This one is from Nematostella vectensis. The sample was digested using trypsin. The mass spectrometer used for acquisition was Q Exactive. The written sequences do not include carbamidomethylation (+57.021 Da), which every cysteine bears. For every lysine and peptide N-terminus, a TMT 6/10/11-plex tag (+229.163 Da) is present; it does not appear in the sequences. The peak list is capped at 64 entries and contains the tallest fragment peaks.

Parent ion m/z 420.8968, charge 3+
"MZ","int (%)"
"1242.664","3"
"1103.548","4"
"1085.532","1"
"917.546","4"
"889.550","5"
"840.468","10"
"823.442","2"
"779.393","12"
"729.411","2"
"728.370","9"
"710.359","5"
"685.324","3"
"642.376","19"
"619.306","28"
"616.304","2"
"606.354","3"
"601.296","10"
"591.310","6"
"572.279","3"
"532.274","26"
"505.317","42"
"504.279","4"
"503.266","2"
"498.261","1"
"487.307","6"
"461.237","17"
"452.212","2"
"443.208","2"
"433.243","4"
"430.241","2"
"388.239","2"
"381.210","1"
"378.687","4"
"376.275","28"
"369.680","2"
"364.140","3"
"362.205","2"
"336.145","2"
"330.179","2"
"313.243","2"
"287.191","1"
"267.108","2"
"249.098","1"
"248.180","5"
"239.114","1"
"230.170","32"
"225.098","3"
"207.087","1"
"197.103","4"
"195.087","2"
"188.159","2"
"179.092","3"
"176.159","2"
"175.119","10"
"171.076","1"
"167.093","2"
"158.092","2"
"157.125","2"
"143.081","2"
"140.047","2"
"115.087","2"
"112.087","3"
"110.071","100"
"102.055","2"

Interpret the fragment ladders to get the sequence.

Precursor at m/z 420.8968 and 3+, hence neutral mass 1259.669 Da.

Beginning at water plus a proton (19.018), read the y ions from the C-terminus:
y1 376.275: +357.257 = K(+229.16)
y2 505.317: +129.042 = E
y3 642.376: +137.059 = H
y4 729.411: +87.035 = S
Mass difference, last y ion to MH+: 531.26 = a stretch of undetermined residues

Beginning at a proton (1.007), read the b ions from the N-terminus:
b2 461.237: +460.230 = perhaps A + C(+57.02), after taking off the terminal +229.16 (order unknown)
b3 532.274: +71.037 = A
b4 619.306: +87.032 = S
Subtract the last b ion from the whole peptide (MH+, less water): 623.36 = a stretch of undetermined residues

Combined: <460.230>ASHEK. These steps give only the mass of each gap.

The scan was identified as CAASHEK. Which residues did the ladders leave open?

(tmt)-C(cam)A accounts for the 460.230 gap (calc. 460.231).
The whole peptide comes to 1259.670 Da, against 1259.669 measured.

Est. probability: 0.99
Peak annotations:
| m/z | ion |
|---|---|
| 102.055 | Imm-E |
| 110.071 | Imm-H |
| 115.087 | int AA-28 |
| 143.081 | int AA |
| 197.103 | int SH-28 |
| 207.087 | int SH-18 |
| 225.098 | int SH |
| 230.170 | tag ion |
| 239.114 | int HE-28 |
| 249.098 | int HE-18 |
| 267.108 | int HE |
| 362.205 | a1 |
| 369.680 | b5-18^2 |
| 376.275 | y1 |
| 378.687 | b5^2 |
| 433.243 | a2 |
| 443.208 | b6^2 |
| 461.237 | b2 |
| 487.307 | y2-18 |
| 504.279 | a3 |
| 505.317 | y2 |
| 532.274 | b3 |
| 591.310 | a4 |
| 601.296 | b4-18 |
| 619.306 | b4 |
| 642.376 | y3 |
| 729.411 | y4 |